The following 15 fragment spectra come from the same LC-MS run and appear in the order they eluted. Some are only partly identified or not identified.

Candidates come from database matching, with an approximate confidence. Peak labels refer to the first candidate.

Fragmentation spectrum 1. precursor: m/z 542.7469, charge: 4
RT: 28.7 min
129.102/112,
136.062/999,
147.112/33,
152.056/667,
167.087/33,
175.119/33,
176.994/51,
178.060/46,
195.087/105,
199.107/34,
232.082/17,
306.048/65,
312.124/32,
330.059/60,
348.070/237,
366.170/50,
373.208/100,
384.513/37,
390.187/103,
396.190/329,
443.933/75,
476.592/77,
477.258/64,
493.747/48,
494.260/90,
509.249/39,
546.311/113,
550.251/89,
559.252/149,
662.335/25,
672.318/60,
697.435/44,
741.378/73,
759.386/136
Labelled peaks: y(1)+ 147.11; y(3)+ 373.21; y(6)+ 662.34; y(7)+ 759.39; b(2)+ 195.09; y(1)-H2O+ 129.10; y(7)-H2O+ 741.38; b(6)-H2O++ 312.12; b(11)-H3PO4++ 559.25
Candidate sequences:
1) GHTDTEGRPPS[Phospho]PPPTSTPEK: 65%
2) GHTDT[Phospho]EGRPPSPPPTSTPEK: 15%
3) GHT[Phospho]DTEGRPPSPPPTSTPEK: 10%
Same sequence; the site is what is uncertain.

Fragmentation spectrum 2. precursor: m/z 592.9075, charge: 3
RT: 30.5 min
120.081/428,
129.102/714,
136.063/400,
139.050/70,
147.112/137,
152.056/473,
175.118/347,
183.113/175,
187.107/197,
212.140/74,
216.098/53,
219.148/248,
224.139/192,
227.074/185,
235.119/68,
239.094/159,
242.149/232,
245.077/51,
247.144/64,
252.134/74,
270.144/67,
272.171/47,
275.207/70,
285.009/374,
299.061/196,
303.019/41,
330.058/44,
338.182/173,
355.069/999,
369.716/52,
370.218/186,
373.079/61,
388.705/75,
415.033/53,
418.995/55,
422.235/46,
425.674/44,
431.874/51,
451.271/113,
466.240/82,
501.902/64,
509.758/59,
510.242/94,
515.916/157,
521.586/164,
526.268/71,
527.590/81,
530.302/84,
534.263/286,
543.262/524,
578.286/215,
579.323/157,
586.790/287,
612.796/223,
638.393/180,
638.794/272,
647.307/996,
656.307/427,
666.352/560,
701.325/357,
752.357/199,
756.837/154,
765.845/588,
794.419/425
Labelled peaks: y(1)+ 175.12; y(2)+ 338.18; y(3)+ 451.27; y(4)+ 579.32; y(5)+ 666.35; y(6)+ 794.42; y(7)++ 466.24; y(8)++ 509.76; y(9)++ 578.29; y(6)-H2O++ 388.71; y(10)-H3PO4++ 612.80; y(11)-H3PO4++ 656.31; b(3)-H3PO4+ 270.14
Candidate sequences:
1) S[Phospho]SLSS[Phospho]HSHQSQIYR: 50%
2) SS[Phospho]LSS[Phospho]HSHQSQIYR: 40%
Same sequence; the site is what is uncertain.

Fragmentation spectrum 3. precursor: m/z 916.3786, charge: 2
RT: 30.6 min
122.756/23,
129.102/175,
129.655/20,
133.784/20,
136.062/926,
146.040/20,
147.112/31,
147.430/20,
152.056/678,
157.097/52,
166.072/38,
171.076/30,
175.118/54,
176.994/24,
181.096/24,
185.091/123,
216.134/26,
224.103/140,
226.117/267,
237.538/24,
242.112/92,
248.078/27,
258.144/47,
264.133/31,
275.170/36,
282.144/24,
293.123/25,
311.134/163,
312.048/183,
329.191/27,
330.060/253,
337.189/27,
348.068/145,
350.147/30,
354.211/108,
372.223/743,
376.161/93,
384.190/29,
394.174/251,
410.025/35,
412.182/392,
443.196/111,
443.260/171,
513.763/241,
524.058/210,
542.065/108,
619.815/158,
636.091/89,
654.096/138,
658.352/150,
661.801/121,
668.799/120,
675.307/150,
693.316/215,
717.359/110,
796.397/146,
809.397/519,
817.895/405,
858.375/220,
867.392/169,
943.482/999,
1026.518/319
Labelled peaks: y(1)+ 147.11; y(2)+ 275.17; y(3)+ 372.22; y(4)+ 443.26; y(6)+ 658.35; y(9)+ 943.48; y(12)++ 661.80; b(2)+ 185.09; b(3)+ 242.11; y(1)-H2O+ 129.10; y(2)-NH3+ 258.14; y(3)-H2O+ 354.21; y(10)-H3PO4+ 1026.52; y(10)-H3PO4++ 513.76; b(3)-H2O+ 224.10; b(4)-H3PO4+ 311.13; b(5)-H3PO4+ 412.18; a(2)+ 157.10; precursor-H3PO4++ 867.39
Candidate sequences:
1) SPGS[Phospho]TPTT[Phospho]PTSSQAPQK: 55%
2) SPGST[Phospho]PTT[Phospho]PTSSQAPQK: 40%
Same sequence; the site is what is uncertain.

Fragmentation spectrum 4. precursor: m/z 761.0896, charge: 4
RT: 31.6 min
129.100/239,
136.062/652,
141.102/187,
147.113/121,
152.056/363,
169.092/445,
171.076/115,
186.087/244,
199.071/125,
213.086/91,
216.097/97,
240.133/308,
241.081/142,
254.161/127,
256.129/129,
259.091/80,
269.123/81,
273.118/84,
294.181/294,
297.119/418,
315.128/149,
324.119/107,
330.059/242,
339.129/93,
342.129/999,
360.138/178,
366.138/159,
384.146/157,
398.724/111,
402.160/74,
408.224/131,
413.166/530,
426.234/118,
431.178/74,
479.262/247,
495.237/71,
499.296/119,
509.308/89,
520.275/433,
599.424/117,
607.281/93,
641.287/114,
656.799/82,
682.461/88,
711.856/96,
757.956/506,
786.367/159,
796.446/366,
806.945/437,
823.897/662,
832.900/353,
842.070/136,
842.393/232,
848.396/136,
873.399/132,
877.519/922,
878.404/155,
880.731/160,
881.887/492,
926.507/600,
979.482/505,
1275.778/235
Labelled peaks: y(1)+ 147.11; y(2)+ 294.18; y(4)+ 520.28; y(16)++ 881.89; y(25)+++ 880.73; b(3)+ 315.13; b(4)+ 402.16; y(1)-H2O+ 129.10; y(16)-H3PO4++ 832.90; b(3)-H2O+ 297.12; b(4)-H2O+ 384.15
Candidate sequences:
1) EGQSPASQAGTQHPPAQATAHSQSS[Phospho]PEFK: 50%
2) EGQSPASQAGTQHPPAQATAHSQS[Phospho]SPEFK: 15%
3) EGQSPASQAGTQHPPAQAT[Phospho]AHSQSSPEFK: 15%
4) EGQSPASQAGTQHPPAQATAHS[Phospho]QSSPEFK: 10%
Same sequence; the site is what is uncertain.

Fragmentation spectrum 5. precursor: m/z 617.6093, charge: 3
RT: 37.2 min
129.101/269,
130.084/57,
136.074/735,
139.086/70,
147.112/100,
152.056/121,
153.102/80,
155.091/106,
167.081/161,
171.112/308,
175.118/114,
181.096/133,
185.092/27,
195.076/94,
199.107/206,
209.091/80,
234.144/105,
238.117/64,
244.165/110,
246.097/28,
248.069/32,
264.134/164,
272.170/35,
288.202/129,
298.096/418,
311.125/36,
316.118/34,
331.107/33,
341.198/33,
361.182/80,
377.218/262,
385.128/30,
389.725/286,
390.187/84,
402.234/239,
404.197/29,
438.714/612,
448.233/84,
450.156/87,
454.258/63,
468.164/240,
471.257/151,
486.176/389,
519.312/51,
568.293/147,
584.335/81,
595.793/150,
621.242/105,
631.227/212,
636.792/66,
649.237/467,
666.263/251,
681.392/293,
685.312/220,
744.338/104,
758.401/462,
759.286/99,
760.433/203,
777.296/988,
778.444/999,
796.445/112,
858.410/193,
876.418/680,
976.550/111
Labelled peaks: y(1)+ 147.11; y(2)+ 234.14; y(4)+ 402.23; y(7)++ 390.19; y(8)+ 876.42; y(8)++ 438.71; b(2)+ 298.10; b(3)+ 385.13; b(4)+ 486.18; b(5)+ 649.24; b(6)+ 777.30; y(1)-H2O+ 129.10; y(5)-H3PO4+ 471.26; y(6)-H3PO4+ 584.34; y(7)-H3PO4+ 681.39; y(7)-H3PO4++ 341.20; y(8)-H3PO4+ 778.44; y(8)-H2O+ 858.41; y(8)-H3PO4++ 389.73; y(10)-H3PO4+ 976.55; b(4)-H2O+ 468.16; b(5)-H2O+ 631.23; b(5)-H2O++ 316.12; b(6)-H2O+ 759.29; a(5)+ 621.24; int. PT-CO 171.11; int. PT-H2O 181.10; int. PT 199.11; int. C[Carbamidomethyl]S 248.07; imm(Y) 136.07
Candidate sequences:
1) HC[Carbamidomethyl]STYQPTPPLS[Phospho]PASK: 99%

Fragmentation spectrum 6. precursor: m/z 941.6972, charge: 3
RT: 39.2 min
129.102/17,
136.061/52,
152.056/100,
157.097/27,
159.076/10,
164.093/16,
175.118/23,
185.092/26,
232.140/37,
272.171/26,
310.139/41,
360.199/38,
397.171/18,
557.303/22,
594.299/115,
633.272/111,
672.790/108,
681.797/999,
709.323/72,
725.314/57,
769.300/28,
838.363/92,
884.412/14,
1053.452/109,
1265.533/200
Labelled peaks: y(1)+ 175.12; y(2)+ 232.14; y(3)+ 360.20; y(5)+ 594.30; y(6)+ 709.32; y(7)+ 838.36; y(9)+ 1053.45; y(11)+ 1265.53; y(11)++ 633.27; y(12)++ 681.80; y(13)++ 725.31; b(2)+ 159.08; y(12)-H2O++ 672.79; int. SP-CO 157.10; int. SP 185.09; int. PPD 310.14; int. SPPD 397.17
Candidate sequences:
1) GTS[Phospho]DSSSGNVSEGESPPDSQEDSFQGR: 25%
2) GTSDS[Phospho]SSGNVSEGESPPDSQEDSFQGR: 15%
3) GTSDSSSGNVS[Phospho]EGESPPDSQEDSFQGR: 15%
4) GTSDSS[Phospho]SGNVSEGESPPDSQEDSFQGR: 15%
Same sequence; the site is what is uncertain.

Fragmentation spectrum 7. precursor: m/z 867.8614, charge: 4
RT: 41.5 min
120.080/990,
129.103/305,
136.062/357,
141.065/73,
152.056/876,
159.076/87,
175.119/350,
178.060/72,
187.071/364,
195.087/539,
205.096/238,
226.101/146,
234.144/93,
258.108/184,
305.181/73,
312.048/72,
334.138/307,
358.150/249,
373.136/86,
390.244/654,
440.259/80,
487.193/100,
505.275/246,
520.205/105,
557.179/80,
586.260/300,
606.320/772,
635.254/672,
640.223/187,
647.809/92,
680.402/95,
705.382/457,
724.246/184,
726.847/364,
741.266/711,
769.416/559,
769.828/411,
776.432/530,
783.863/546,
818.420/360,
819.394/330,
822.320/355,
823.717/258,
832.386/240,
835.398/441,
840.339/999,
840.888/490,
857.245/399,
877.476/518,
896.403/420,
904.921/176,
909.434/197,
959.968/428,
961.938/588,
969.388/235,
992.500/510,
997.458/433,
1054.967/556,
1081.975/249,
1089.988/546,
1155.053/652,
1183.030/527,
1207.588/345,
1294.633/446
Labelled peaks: y(1)+ 175.12; y(3)+ 390.24; y(4)+ 505.28; y(5)+ 606.32; y(6)+ 705.38; y(7)+ 776.43; y(8)+ 877.48; y(9)+ 992.50; y(11)+ 1207.59; y(12)+ 1294.63; y(12)++ 647.81; y(14)++ 726.85; y(15)++ 783.86; y(16)++ 840.89; y(17)++ 904.92; y(18)++ 961.94; y(19)++ 997.46; y(20)++ 1054.97; b(7)+ 857.25; y(16)-NH3++ 832.39; y(17)-NH3++ 896.40; y(21)-NH3++ 1081.98; int. GT-H2O 141.07; int. GT 159.08; int. GE 187.07; int. FG 205.10; int. GEA 258.11; int. FGE 334.14; int. GEAD 373.14; imm(F) 120.08
Candidate sequences:
1) TTS[Phospho]EDNEVFGEADANQNNGTSSQDTAVTDSKR: 45%
2) TT[Phospho]SEDNEVFGEADANQNNGTSSQDTAVTDSKR: 40%
3) T[Phospho]TSEDNEVFGEADANQNNGTSSQDTAVTDSKR: 10%
Same sequence; the site is what is uncertain.

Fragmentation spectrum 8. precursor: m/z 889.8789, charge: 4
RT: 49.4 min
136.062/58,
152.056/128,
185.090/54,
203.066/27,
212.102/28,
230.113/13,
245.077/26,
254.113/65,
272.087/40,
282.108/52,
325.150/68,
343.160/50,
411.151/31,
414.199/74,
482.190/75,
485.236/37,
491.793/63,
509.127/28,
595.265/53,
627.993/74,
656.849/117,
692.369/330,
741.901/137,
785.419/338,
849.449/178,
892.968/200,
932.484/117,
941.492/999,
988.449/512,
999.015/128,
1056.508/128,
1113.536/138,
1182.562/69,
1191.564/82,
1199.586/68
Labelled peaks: y(8)++ 491.79; y(11)++ 656.85; y(12)++ 692.37; y(13)++ 741.90; y(14)++ 785.42; y(15)++ 849.45; y(16)++ 892.97; y(17)++ 941.49; y(17)+++ 627.99; y(18)++ 999.02; y(19)++ 1056.51; y(20)++ 1113.54; b(2)+ 203.07; y(17)-H2O++ 932.48; y(22)-H3PO4++ 1191.56; b(3)-H2O+ 272.09; int. PS 185.09; int. TQ-H2O 212.10; int. TQ 230.11; int. ED 245.08
Candidate sequences:
1) DSSGQEDETQSS[Phospho]NDDPSQSVASQDAQEIIRPR: 45%
2) DSSGQEDETQS[Phospho]SNDDPSQSVASQDAQEIIRPR: 30%
3) DSS[Phospho]GQEDETQSSNDDPSQSVASQDAQEIIRPR: 5%
Same sequence; the site is what is uncertain.

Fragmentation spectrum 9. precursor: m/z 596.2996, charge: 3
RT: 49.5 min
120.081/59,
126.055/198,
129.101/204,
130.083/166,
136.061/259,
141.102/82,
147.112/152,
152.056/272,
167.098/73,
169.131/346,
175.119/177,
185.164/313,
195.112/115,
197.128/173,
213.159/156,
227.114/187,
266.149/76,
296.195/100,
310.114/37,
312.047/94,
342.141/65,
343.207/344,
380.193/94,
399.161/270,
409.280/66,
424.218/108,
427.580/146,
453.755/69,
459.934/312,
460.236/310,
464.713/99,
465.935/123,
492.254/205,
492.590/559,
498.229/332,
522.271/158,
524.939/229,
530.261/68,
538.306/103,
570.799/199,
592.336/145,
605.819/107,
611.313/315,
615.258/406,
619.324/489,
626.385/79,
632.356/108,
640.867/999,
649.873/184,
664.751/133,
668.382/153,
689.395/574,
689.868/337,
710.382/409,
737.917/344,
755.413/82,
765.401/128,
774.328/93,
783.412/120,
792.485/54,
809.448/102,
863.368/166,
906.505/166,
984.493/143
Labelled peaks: y(2)+ 227.11; y(3)+ 342.14; y(4)+ 399.16; y(5)+ 498.23; y(6)+ 611.31; y(7)+ 710.38; y(8)+ 809.45; y(9)+ 906.51; y(9)++ 453.76; b(5)-H3PO4+ 538.31; b(8)-H3PO4+ 783.41; b(8)-H2O+ 863.37
Candidate sequences:
1) QRAS[Phospho]LSSAPVVLVGDHA: 50%
2) QRASLS[Phospho]SAPVVLVGDHA: 30%
3) QRASLSS[Phospho]APVVLVGDHA: 15%
Same sequence; the site is what is uncertain.

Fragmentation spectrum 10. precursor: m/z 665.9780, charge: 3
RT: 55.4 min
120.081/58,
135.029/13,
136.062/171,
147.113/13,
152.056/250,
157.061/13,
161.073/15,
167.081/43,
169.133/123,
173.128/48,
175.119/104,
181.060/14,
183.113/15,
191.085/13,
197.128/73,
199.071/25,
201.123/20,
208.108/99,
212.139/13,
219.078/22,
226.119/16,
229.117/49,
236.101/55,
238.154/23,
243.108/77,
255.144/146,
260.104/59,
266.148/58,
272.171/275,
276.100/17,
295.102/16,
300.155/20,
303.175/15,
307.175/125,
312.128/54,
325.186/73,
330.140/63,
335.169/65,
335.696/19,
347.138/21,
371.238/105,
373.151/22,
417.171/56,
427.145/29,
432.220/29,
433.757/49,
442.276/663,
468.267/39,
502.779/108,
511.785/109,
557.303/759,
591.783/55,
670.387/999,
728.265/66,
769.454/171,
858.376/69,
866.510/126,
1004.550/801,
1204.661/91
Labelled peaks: y(1)+ 175.12; y(2)+ 272.17; y(3)+ 371.24; y(4)+ 442.28; y(5)+ 557.30; y(6)+ 670.39; y(6)++ 335.70; y(7)+ 769.45; y(8)+ 866.51; y(8)++ 433.76; b(3)+ 260.10; b(4)+ 347.14; y(2)-NH3+ 255.14; y(9)-H3PO4++ 468.27; y(10)-H3PO4++ 511.79; b(9)-H2O+ 858.38; int. PV-CO 169.13; int. SI-CO 173.13; int. SI-H2O 183.11; int. MS-CO 191.09; int. PV 197.13; int. SI 201.12; int. MS 219.08; int. LD 229.12; int. NQ 243.11; int. GMS 276.10; int. LDA 300.16; int. SNQ-H2O 312.13; int. SNQ 330.14; int. SSNQ 417.17
Candidate sequences:
1) AGMSSNQSISS[Phospho]PVLDAVPR: 90%

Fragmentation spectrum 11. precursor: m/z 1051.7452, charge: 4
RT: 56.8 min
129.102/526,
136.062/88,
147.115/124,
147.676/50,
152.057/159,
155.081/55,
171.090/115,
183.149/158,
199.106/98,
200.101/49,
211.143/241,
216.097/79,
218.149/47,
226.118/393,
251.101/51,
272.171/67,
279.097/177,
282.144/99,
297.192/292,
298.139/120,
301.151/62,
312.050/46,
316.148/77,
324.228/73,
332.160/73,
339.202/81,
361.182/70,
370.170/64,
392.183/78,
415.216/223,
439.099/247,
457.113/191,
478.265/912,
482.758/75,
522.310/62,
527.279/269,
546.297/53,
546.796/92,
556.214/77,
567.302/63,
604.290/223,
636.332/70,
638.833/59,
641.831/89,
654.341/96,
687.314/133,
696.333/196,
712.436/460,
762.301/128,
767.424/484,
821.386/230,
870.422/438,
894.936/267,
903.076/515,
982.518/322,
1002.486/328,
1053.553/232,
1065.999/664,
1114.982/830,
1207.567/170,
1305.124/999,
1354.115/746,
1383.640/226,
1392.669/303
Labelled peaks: y(1)+ 147.12; y(2)+ 218.15; y(4)+ 478.27; y(7)+ 821.39; y(25)++ 1354.12; y(25)+++ 903.08; b(2)+ 211.14; b(3)+ 324.23; b(6)+ 654.34; b(7)+ 767.42; b(9)+ 982.52; b(10)+ 1053.55; y(1)-H2O+ 129.10; y(25)-H3PO4++ 1305.12; b(6)-H2O+ 636.33; a(2)+ 183.15; int. PPS 282.14; int. DSL-H2O 298.14; int. AQT 301.15; int. DSL 316.15; int. FSP 332.16; int. PIQ 339.20
Candidate sequences:
1) IPIQDSLSQAQTSQPPS[Phospho]PQVFSPGSSNSRPPSPMDPYAK: 45%
2) IPIQDSLSQAQTSQPPSPQVFS[Phospho]PGSSNSRPPSPMDPYAK: 20%
3) IPIQDSLSQAQTSQPPSPQVFSPGSSNSRPPS[Phospho]PMDPYAK: 15%
Same sequence; the site is what is uncertain.

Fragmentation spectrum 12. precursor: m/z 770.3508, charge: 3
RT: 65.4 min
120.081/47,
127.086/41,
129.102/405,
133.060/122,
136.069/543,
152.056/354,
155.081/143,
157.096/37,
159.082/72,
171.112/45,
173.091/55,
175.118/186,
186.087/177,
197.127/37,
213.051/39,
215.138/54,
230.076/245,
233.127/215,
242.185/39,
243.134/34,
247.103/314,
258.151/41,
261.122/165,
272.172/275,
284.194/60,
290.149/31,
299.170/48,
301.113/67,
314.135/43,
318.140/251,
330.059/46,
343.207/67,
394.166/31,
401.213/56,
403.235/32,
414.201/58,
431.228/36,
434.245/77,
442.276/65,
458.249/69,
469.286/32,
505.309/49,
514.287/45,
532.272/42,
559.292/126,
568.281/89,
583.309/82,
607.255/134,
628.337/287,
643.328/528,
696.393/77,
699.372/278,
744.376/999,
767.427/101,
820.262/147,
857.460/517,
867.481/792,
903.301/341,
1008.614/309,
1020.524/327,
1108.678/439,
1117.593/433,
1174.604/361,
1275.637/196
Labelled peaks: y(1)+ 175.12; y(2)+ 272.17; y(3)+ 458.25; y(5)+ 643.33; y(6)+ 744.38; y(7)+ 857.46; y(8)+ 1020.52; y(9)++ 559.29; y(10)+ 1174.60; y(11)+ 1275.64; b(2)+ 258.15; b(6)+ 820.26; b(5)-H3PO4+ 607.26; b(7)-H2O+ 903.30; int. GP-CO 127.09; int. GP 155.08; int. GQ 186.09; int. TI-H2O 197.13; int. TI 215.14; int. PY-CO 233.13; int. PY 261.12; int. GPYL 431.23; int. PYLTG 532.27
Candidate sequences:
1) RTS[Phospho]S[Phospho]LDTITGPYLTGQWPR: 80%
2) RT[Phospho]SS[Phospho]LDTITGPYLTGQWPR: 10%
3) RT[Phospho]S[Phospho]SLDTITGPYLTGQWPR: 10%
Same sequence; the site is what is uncertain.

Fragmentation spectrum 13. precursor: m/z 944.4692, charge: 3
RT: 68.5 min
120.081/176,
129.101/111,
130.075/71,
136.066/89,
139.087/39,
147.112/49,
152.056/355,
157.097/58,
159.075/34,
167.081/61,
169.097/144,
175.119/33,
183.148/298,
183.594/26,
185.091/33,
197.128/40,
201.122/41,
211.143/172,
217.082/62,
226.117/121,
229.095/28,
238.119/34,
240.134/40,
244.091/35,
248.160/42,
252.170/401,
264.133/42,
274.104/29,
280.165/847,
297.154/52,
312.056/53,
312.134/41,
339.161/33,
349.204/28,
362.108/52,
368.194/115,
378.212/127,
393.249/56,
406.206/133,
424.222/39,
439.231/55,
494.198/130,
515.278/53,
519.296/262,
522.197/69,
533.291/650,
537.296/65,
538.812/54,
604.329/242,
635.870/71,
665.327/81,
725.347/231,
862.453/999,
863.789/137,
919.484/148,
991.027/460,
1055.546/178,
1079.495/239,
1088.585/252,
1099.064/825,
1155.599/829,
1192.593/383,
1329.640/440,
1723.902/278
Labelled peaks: y(1)+ 147.11; y(2)+ 248.16; y(3)+ 349.20; y(5)+ 533.29; y(6)+ 604.33; y(9)+ 919.48; y(10)+ 1079.50; y(11)+ 1192.59; y(12)+ 1329.64; y(12)++ 665.33; y(16)+ 1723.90; y(16)++ 862.45; y(19)++ 991.03; y(20)++ 1055.55; y(21)++ 1099.06; y(22)++ 1155.60; b(3)+ 312.06; b(5)+ 522.20; y(1)-H2O+ 129.10; y(5)-H2O+ 515.28; b(5)-H3PO4+ 424.22; b(6)-H3PO4+ 537.30; a(5)+ 494.20; int. PS-CO 157.10; int. PS-H2O 167.08; int. PA 169.10; int. PI-CO 183.15; int. PS 185.09; int. LS 201.12; int. PI 211.14; int. SE 217.08; int. SEG 274.10
Candidate sequences:
1) GSS[Phospho]PILSEGSLPALLHLC[Carbamidomethyl]SEVAPSTTK: 80%
2) GS[Phospho]SPILSEGSLPALLHLC[Carbamidomethyl]SEVAPSTTK: 20%
Same sequence; the site is what is uncertain.

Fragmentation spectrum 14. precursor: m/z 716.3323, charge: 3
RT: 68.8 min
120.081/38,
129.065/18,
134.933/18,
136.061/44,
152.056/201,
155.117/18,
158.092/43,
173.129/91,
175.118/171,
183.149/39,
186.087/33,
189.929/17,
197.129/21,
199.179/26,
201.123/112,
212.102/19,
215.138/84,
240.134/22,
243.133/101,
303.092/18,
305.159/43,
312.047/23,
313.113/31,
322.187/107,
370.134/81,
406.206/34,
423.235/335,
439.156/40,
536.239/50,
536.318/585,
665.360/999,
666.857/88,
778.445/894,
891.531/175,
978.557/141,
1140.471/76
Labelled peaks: y(1)+ 175.12; y(2)+ 322.19; y(3)+ 423.24; y(4)+ 536.32; y(5)+ 665.36; y(6)+ 778.45; y(7)+ 891.53; y(8)+ 978.56; b(2)+ 201.12; y(1)-NH3+ 158.09; y(2)-NH3+ 305.16; y(3)-NH3+ 406.21; b(3)-H2O+ 240.13; a(2)+ 173.13; int. GQ 186.09; int. IT-H2O 197.13; int. IT 215.14; int. LE 243.13; imm(F) 120.08
Candidate sequences:
1) LSGQNAMGS[Phospho]QDSLLEITFR: 90%
2) LS[Phospho]GQNAMGSQDSLLEITFR: 5%
Same sequence; the site is what is uncertain.

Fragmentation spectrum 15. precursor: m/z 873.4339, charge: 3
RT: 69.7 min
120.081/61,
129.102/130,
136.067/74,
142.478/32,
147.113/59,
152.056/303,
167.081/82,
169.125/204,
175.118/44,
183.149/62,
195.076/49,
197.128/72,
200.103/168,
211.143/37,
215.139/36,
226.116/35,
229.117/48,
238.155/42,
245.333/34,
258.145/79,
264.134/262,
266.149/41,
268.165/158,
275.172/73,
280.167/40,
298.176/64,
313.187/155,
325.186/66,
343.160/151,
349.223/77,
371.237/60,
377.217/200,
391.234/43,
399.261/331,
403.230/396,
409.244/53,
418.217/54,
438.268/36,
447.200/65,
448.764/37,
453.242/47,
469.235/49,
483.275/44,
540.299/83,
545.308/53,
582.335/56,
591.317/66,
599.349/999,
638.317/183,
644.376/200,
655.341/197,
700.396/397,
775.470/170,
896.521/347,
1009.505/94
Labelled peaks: y(1)+ 147.11; y(2)+ 275.17; y(4)+ 403.23; y(6)+ 599.35; y(7)+ 700.40; y(9)+ 896.52; y(9)++ 448.76; b(2)+ 200.10; b(3)+ 313.19; b(6)+ 655.34; y(1)-H2O+ 129.10; y(2)-NH3+ 258.15; y(8)-H2O++ 391.23; y(10)-H3PO4++ 483.28; y(11)-H3PO4++ 540.30; b(4)-NH3+ 409.24; b(6)-NH3+ 638.32; b(9)-H2O+ 1009.51; int. PV 197.13; int. LT 215.14; int. DL 229.12; int. PVT-H2O 280.17; int. PVT 298.18; int. PVGA 325.19; int. IND 343.16; int. PVGAQ 453.24
Candidate sequences:
1) QAIINDLMQLTAENS[Phospho]PVTPVGAQK: 90%

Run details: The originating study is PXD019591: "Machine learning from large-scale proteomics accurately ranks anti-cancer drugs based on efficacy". The sample was obtained from Homo sapiens. The sample: material: cancer cell line. Enzyme: trypsin. MS/MS acquired on Q Exactive Plus.